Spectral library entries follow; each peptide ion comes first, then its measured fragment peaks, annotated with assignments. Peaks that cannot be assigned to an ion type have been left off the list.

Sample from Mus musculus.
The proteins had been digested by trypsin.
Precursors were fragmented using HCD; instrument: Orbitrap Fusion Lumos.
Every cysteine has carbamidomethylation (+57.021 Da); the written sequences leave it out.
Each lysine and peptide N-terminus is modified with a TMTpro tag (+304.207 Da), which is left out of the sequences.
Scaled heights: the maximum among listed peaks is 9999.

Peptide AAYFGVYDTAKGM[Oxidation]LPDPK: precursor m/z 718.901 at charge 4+
120.081[1023] imm F
136.076[2010] imm Y
185.092[550] internal PD-CO
205.064[511] internal GM[Oxidation]
213.087[948] internal PD
217.082[199] internal DT
274.690[1730] y2++
279.098[393] internal YD
305.215[1117] whole tag
362.135[485] internal YDT-H2O
376.253[604] b1+
380.145[196] internal YDT
380.730[598] y4++
437.270[212] y5++
447.290[1133] b2+
451.321[1433] y1+
490.332[443] internal KG
504.348[293] internal AK
548.374[9999] y2+
561.370[276] internal AKG
582.359[358] a3+
605.396[468] internal TAK
610.353[2756] b3+
637.370[253] internal KGM[Oxidation]
662.417[256] internal TAKG
663.402[546] y3+
723.454[201] y8-CH4SO++
755.452[292] y8++
757.422[1141] b4+
760.454[3056] y4+
814.444[5644] b5+
841.497[188] y10++
873.541[241] y5+
885.518[530] a6+
898.498[756] b11++
913.512[3679] b6+
927.011[644] b12++
1000.529[676] b13++
1076.575[388] b7+
1191.600[376] b8+
Conf.: very high, 99%